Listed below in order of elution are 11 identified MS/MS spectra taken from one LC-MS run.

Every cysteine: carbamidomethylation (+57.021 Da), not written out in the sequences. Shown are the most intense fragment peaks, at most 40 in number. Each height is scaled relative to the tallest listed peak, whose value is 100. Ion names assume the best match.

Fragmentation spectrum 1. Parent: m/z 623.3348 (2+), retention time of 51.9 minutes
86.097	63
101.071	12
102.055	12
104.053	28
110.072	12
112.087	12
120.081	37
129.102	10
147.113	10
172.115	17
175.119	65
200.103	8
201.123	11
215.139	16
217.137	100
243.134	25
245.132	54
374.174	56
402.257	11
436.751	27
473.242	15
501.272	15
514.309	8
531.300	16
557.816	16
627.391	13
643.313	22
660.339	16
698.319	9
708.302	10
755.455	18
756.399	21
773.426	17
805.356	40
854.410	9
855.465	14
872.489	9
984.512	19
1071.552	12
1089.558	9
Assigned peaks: {"217.14": "a2", "175.12": "y1", "86.10": "immonium L/I", "374.17": "b3", "245.13": "b2", "104.05": "immonium M", "436.75": "y7(2+)", "243.13": "int(LE)", "643.31": "y5-17", "756.40": "y6-17", "984.51": "y8-17", "773.43": "y6", "215.14": "int(LE-28)", "660.34": "y5", "557.82": "y9(2+)", "531.30": "y4", "473.24": "b4", "501.27": "y8(2+)", "855.47": "y7-17", "1071.55": "b9", "112.09": "immonium R-17", "102.06": "immonium E", "402.26": "y3", "872.49": "y7"}
Proposed peptide: MLEVIEEARR
How sure: 0.99
Backbone bonds with an ion: 8 of 9
Protein's organism: Dicentrarchus labrax

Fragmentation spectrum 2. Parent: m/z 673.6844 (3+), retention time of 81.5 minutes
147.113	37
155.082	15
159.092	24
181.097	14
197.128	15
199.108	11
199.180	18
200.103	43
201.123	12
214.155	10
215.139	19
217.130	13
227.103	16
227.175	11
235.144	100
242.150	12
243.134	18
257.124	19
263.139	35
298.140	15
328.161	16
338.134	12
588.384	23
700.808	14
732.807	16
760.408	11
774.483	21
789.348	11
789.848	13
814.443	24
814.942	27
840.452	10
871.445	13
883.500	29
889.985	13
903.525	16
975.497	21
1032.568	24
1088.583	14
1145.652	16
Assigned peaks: {"235.14": "a2", "147.11": "y1", "263.14": "b2", "814.94": "y15(2+) iso1", "1032.57": "y9", "814.44": "y15(2+)", "588.38": "y5", "774.48": "y7", "257.12": "int(AGQ)", "903.53": "y8", "1145.65": "y10", "298.14": "int(PEA)"}
Proposed peptide: YVEPEAGQLEESVATLRK
How sure: 0.90
Backbone bonds with an ion: 8 of 17
Protein's organism: Dicentrarchus labrax

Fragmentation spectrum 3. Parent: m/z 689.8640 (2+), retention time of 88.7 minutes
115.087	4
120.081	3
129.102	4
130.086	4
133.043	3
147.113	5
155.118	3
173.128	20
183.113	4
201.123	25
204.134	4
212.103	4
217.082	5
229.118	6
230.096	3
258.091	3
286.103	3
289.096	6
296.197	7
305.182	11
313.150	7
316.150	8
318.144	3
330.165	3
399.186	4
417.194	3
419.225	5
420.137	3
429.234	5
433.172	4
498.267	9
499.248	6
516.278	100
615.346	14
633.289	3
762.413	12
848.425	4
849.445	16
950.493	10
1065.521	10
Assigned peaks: {"516.28": "y5", "201.12": "b2", "173.13": "a2", "849.45": "y8", "615.35": "y6", "762.41": "y7", "305.18": "y3", "950.49": "y9", "1065.52": "y10", "498.27": "y5-18", "316.15": "int(SLD)", "296.20": "b3-18", "313.15": "int(PNT)", "499.25": "y5-17", "229.12": "int(LD)", "419.23": "y4", "147.11": "y1", "217.08": "int(DT)", "429.23": "b4", "129.10": "y1-18", "183.11": "b2-18", "212.10": "int(PN)", "204.13": "y2", "130.09": "y1-17", "120.08": "immonium F", "330.17": "int(LDT)"}
Proposed peptide: LSLDTSFVPNTGK
How sure: 0.99
Backbone bonds with an ion: 11 of 12
Protein's organism: Dicentrarchus labrax

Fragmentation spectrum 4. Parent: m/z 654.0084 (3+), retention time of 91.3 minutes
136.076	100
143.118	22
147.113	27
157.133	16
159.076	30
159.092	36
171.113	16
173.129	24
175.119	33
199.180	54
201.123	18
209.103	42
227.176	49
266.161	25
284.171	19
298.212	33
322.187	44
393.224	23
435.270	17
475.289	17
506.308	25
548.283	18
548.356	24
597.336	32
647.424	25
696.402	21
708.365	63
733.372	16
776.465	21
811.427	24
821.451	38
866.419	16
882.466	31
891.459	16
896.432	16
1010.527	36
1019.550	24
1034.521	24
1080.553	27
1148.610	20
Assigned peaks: {"708.37": "b7", "322.19": "b3", "209.10": "b2", "821.45": "b8", "1010.53": "y10", "298.21": "int(LAI)", "597.34": "y5", "882.47": "y8", "147.11": "y1", "266.16": "y2-18", "506.31": "b5", "811.43": "y7", "393.22": "b4", "696.40": "y6", "284.17": "y2", "435.27": "int(HLAI)"}
Proposed peptide: AHLAISDLEGAADVAIEHK
How sure: 0.99
Backbone bonds with an ion: 13 of 18
Protein's organism: Dicentrarchus labrax

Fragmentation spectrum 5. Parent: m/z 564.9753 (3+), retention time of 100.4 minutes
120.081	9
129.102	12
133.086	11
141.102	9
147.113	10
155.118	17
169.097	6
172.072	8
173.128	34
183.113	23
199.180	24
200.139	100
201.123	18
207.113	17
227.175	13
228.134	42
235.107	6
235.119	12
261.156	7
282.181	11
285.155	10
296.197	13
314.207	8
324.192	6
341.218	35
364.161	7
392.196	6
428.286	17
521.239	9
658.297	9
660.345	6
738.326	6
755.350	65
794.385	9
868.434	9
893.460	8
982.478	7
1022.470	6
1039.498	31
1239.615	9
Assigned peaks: {"200.14": "a2", "755.35": "y6", "228.13": "b2", "341.22": "b3", "173.13": "int(LS-28)", "1039.50": "y9", "199.18": "int(LL-28)", "183.11": "int(LS-18)", "201.12": "int(LS)", "227.18": "int(LL)", "296.20": "int(LLS-18)", "235.12": "int(PH)", "129.10": "y1-18", "147.11": "y1", "285.16": "int(IGN)", "521.24": "y4", "658.30": "y5", "1239.62": "y11", "868.43": "y7", "172.07": "int(GN)", "314.21": "int(LLS)", "261.16": "y2", "982.48": "y8", "364.16": "int(PHE)", "1022.47": "y9-17", "324.19": "b3-17", "392.20": "y3", "738.33": "y6-17"}
Proposed peptide: NLLLSIGNLPHEMNK
How sure: 0.99
Backbone bonds with an ion: 12 of 14
Protein's organism: Dicentrarchus labrax

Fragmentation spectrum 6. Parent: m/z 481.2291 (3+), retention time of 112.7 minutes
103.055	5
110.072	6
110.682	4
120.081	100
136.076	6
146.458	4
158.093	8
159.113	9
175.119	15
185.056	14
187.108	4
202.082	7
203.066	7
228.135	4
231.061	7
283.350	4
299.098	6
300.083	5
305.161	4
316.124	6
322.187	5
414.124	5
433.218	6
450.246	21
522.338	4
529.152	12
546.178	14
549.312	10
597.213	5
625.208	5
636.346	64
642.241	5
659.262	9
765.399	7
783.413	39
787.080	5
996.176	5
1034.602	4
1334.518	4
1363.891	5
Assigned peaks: {"120.08": "immonium F", "636.35": "y5", "783.41": "y6", "450.25": "y3", "175.12": "y1", "546.18": "b5", "529.15": "b5-17", "549.31": "y4", "159.11": "int(SV-28)", "659.26": "b6", "158.09": "y1-17", "202.08": "int(SN)", "231.06": "b2", "765.40": "y6-18", "203.07": "a2", "316.12": "int(SNN)", "433.22": "y3-17", "322.19": "y2", "642.24": "b6-17", "300.08": "b3-18", "414.12": "b4-18", "228.14": "int(NL)", "305.16": "y2-17", "187.11": "int(SV)"}
Proposed peptide: DDSNNLFSVQFR
How sure: 0.99
Backbone bonds with an ion: 8 of 11
Protein's organism: Dicentrarchus labrax

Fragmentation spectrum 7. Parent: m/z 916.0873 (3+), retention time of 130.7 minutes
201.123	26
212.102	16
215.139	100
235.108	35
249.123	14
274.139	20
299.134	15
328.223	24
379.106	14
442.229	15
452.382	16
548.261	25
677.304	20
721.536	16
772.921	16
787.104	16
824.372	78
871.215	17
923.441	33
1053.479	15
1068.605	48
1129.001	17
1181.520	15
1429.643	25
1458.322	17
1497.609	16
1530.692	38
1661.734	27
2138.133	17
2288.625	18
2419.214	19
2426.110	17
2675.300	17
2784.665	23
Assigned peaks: {"215.14": "b2", "824.37": "y6", "1530.69": "y12", "923.44": "y7", "1661.73": "y13", "1429.64": "y11", "548.26": "y4", "328.22": "b3", "677.30": "y5", "1181.52": "y9", "249.12": "int(TF)"}
Proposed peptide: TLLYDVDAGHMTFTEEVFENQMR
How sure: 0.90
Backbone bonds with an ion: 10 of 22
Protein's organism: Dicentrarchus labrax

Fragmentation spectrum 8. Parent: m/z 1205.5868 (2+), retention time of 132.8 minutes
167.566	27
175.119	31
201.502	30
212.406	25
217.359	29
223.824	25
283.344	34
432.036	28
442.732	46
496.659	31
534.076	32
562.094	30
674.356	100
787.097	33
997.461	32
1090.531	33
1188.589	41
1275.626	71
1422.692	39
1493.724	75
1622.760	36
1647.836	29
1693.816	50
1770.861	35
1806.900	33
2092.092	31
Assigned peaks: {"674.36": "y6", "1493.72": "y15", "1275.63": "y13", "1693.82": "y17", "1188.59": "y12", "1422.69": "y14", "1622.76": "y16", "1806.90": "y18", "175.12": "y1"}
Proposed peptide: KSWDSLAEAFSVASAADALSNNR
How sure: 0.90
Backbone bonds with an ion: 9 of 22
Protein's organism: Dicentrarchus labrax

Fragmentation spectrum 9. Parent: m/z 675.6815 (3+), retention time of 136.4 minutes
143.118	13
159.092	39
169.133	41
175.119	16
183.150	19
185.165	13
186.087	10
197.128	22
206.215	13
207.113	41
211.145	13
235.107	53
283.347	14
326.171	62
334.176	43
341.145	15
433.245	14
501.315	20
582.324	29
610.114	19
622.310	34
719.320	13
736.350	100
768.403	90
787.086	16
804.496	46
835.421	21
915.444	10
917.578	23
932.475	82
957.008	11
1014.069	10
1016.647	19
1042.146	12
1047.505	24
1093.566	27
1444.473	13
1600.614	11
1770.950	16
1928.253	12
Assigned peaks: {"736.35": "y6", "768.40": "b7", "932.48": "y8", "326.17": "int(PLD)", "169.13": "int(PV-28)", "159.09": "immonium W", "622.31": "y5", "582.32": "b6", "1093.57": "b10", "1047.51": "y9", "197.13": "int(PV)", "835.42": "y7", "183.15": "int(PL-28)", "175.12": "y1", "341.15": "int(GPAD)", "719.32": "y6-17", "211.15": "int(PL)", "915.44": "y8-17"}
Proposed peptide: KGPADIWPLDPVNGGWFR
How sure: 0.90
Backbone bonds with an ion: 8 of 17

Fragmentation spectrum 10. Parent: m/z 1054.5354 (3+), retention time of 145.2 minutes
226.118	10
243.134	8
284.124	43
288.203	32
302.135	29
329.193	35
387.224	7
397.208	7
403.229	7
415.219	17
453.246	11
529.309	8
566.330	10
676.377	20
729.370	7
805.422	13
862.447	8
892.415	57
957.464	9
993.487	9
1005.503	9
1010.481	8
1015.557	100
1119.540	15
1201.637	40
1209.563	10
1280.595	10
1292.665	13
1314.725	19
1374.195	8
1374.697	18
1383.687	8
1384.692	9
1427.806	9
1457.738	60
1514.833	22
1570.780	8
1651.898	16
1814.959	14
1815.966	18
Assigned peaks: {"1015.56": "y9", "284.12": "b3-18", "1201.64": "y10", "329.19": "y3", "302.14": "b3", "1514.83": "y13", "676.38": "y6", "1314.73": "y11", "1815.97": "y15 iso1", "1374.70": "y23(2+) iso1", "415.22": "b4", "1651.90": "y14", "1119.54": "b10", "1814.96": "y15", "805.42": "y7", "1292.67": "y22(2+)", "1427.81": "y12", "529.31": "y5", "1374.20": "y23(2+)", "243.13": "int(EL)", "397.21": "b4-18", "387.22": "a4"}
Proposed peptide: ATELYGQENIEVYHSLLWPLEFTVPGR
How sure: 0.99
Backbone bonds with an ion: 15 of 26

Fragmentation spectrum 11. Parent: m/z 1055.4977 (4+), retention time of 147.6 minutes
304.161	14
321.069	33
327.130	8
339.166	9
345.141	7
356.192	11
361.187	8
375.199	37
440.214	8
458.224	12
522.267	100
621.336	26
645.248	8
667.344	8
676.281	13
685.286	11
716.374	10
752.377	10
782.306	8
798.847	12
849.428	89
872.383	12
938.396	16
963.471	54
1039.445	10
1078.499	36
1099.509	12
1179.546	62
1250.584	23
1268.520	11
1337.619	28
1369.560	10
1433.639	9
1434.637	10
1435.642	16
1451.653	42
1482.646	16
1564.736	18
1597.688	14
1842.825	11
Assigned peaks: {"522.27": "y4", "849.43": "y7", "1179.55": "y10", "963.47": "y8", "1451.65": "y13", "375.20": "y3", "1078.50": "y9", "321.07": "b2", "1337.62": "y12", "621.34": "y5", "1250.58": "y11", "1564.74": "y14", "938.40": "b8", "1482.65": "b13", "1435.64": "y13-17 iso1", "304.16": "y2", "676.28": "b12-18(2+)", "872.38": "b15(2+)", "798.85": "b14(2+)", "458.22": "int(INTE)", "1099.51": "b19(2+)", "356.19": "int(QNI)", "1268.52": "b11", "685.29": "b12(2+)", "1842.83": "b16", "1434.64": "y13-17", "1039.45": "b9", "752.38": "y6", "1369.56": "b12", "1433.64": "y13-18", "327.13": "int(DNP)", "361.19": "int(NFV)", "782.31": "b6", "645.25": "b5", "345.14": "int(NTE)"}
Proposed peptide: CCPQVHGVTNDTINFVQNIINTEINSATDNPMVFAER
How sure: 0.99
Backbone bonds with an ion: 25 of 36
Protein's organism: Dicentrarchus labrax

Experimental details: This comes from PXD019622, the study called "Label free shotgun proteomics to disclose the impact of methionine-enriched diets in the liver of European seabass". Species sampled: Dicentrarchus labrax. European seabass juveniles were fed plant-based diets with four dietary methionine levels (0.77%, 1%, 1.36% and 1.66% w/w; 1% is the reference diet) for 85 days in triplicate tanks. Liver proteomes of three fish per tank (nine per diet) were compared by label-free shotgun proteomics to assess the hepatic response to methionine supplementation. Sample details: material: liver; time: 85 days of feeding. Cleaved with trypsin. Tandem mass spectra were obtained on Q Exactive.